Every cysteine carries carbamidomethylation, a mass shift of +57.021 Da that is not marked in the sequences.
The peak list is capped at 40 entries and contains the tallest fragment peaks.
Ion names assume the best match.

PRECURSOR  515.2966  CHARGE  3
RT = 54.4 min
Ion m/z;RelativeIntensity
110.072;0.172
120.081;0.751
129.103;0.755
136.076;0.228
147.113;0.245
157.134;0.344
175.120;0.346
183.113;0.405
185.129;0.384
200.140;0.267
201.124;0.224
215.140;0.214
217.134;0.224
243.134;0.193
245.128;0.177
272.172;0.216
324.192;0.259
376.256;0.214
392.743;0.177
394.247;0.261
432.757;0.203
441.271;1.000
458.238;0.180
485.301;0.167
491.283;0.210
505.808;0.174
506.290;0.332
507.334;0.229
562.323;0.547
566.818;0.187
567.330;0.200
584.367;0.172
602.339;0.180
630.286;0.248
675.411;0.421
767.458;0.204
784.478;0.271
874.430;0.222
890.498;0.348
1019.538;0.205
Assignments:
147.11 y1
376.26 y3
491.28 y4
562.32 y5
675.41 y6
890.50 y8
1019.54 y9
566.82 y10++
602.34 y11++
129.10 y1-H2O
324.19 b3-NH3
394.25 b4-H2O
507.33 b5-H2O
200.14 a2
ID: QVLALQ[Deamidated]SQLADTKK
Conf.: secure
Modified residues: deamidation on Q6
Chemical formula: C67H118N18O23
Share of listed intensity explained: 37%
Bonds covered: 9 of 13
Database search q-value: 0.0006
Precursor neutral mass: 1542.868 Da
Residues whose order the peaks leave open: Q1-L3, S7-Q8, T12-K13

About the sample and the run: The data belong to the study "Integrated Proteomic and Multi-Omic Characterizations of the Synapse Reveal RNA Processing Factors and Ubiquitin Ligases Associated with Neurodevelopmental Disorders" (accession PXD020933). The study covers Homo sapiens and Mus musculus. The study maps the composition of the excitatory synapse by proteomics of postsynaptic density (PSD) preparations from human iPSC-derived induced neurons and third-trimester fetal human cortex. It also maps the interactors of the neurodevelopmental disorder proteins CUL3 and DDX3X by immunoprecipitation from adult mouse cortex, with IgG as control. Recorded for this sample: material: cortex; genotype: wild type; treatment: immunoprecipitation with anti-CUL3; time: adult; extract: immunoprecipitate. Enzyme used for proteolysis: trypsin. Fragment spectra were generated by HCD and measured on Q Exactive.